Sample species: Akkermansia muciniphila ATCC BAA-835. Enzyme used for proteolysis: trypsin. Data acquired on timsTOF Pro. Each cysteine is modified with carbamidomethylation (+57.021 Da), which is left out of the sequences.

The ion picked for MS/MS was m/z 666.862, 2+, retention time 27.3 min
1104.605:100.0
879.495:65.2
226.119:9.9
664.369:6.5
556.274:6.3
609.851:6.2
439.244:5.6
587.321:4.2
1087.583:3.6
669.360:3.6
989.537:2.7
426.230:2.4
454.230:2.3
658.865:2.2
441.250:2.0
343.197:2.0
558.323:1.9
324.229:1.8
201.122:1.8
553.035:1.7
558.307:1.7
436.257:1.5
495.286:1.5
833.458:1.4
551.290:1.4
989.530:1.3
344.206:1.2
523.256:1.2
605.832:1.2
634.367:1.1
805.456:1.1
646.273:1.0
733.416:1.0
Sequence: DLPQPILDFFK
Confidence: near certain
Elemental formula: C65H97N13O17
Calculated monoisotopic mass: 1331.7125 Da
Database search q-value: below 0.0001
Protein: Citrate synthase (Amuc_1572, B2ULK6)
Protein positions: 82-92
Fragment annotation:
- 441.250: y3
- 556.274: y4
- 669.360: y5
- 879.495: y7
- 1104.605: y9
- 454.230: b4
- 551.290: b5
- 664.369: b6
- 989.537: y8-H2O
- 495.286: y8-H2O 2+
- 1087.583: y9-NH3
- 201.122: a2
- 226.119: int PQ
- 324.229: int PIL
- 436.257: int LPQP
- 523.256: int LDFF